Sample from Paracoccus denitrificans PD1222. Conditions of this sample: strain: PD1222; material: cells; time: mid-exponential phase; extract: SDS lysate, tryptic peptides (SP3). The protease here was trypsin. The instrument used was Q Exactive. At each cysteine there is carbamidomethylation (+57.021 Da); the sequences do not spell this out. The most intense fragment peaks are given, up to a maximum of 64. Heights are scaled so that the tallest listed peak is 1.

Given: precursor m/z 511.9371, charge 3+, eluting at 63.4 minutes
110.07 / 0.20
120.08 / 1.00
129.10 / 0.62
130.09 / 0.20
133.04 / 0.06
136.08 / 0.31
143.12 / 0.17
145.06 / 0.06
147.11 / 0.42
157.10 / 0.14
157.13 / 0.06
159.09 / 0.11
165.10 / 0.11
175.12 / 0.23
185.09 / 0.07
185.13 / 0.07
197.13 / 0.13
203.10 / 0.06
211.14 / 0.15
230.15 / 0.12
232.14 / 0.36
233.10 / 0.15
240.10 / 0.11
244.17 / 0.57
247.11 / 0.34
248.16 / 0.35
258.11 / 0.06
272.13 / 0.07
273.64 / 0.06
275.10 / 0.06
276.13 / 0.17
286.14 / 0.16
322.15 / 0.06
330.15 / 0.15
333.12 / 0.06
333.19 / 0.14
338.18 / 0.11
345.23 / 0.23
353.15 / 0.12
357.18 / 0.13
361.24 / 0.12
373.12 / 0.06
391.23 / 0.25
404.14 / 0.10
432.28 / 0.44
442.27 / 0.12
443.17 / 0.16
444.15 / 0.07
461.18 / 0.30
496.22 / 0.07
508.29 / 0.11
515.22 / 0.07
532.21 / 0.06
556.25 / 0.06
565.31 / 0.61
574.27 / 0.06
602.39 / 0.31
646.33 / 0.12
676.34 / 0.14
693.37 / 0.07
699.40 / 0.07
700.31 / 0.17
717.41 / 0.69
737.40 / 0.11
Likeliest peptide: QTCAISGVDGIALTK (99%)
Modified residues: only the fixed ones
Theoretical neutral mass: 1532.7868 Da
Error: +1.7 ppm
Backbone bonds with an ion: 8 of 14
Protein: Adenylosuccinate synthetase (purA, A1AZM1)
Residues: 317-331
Species: Paracoccus denitrificans
Residues the ladder does not order: Q1-A4, S6-V8, G10-I11
Fragment assignments: y1-H2O 129.10, y1-NH3 130.09, C(cam) immonium 133.04, y1 147.11, y2-H2O 230.15, y2 248.16, internal GVD 272.13, internal DGI 286.14, internal TCA 333.12, internal DGIA 357.18, y3 361.24, b3-NH3 373.12, y4 432.28, b4-H2O 443.17, b4-NH3 444.15, b4 461.18, b5-H2O 556.25, b5 574.27, y6 602.39, y7-H2O 699.40, b7-H2O 700.31, y7 717.41